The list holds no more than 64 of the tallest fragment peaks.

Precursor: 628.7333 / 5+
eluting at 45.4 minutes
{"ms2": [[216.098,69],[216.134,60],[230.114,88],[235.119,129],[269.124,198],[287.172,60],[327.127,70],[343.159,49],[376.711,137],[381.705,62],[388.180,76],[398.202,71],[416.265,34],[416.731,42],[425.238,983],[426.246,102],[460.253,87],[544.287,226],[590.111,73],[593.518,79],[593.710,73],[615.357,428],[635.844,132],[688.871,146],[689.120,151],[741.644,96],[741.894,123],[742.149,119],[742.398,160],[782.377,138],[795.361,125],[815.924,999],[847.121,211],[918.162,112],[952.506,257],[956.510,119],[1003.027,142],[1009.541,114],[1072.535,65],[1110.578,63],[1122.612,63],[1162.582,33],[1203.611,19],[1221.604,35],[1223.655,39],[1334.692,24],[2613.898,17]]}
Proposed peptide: GTQTGGVEQTRLPAIPTNRPSEPHAQLQR
ID confidence: 90%
Mods: none | Formula: C132H219N45O44 | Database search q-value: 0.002 | From protein: Msx2-interacting protein (Spen, Q62504) | Residues: 3373-3401 | Taxon: Mus musculus | Precursor neutral mass: 3138.630 Da | Residues the ladder does not order: G1-T4, G5-V7, E8-L12, P13-I15, P16-E22, A25-Q26, L27-R29
Annotated peaks: 416.265 is y3, 615.357 is y5, 376.711 is y6²⁺, 425.238 is y7²⁺, 815.924 is y14²⁺, 544.287 is y14³⁺, 956.510 is y17²⁺, 847.121 is y22³⁺, 918.162 is y25³⁺, 388.180 is b4, 269.124 is b3-H2O, 216.098 is int(TN), 230.114 is int(TQ), 235.119 is int(PH), 343.159 is int(GGVE)

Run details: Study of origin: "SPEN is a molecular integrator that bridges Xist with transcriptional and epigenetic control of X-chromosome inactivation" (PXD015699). The material is from Mus musculus. Recorded for this sample: material: nuclear extract; extract: GFP-trap immunoprecipitate. Proteins were subjected to digestion with trypsin. Instrument = Q Exactive HF-X; fragmentation = HCD.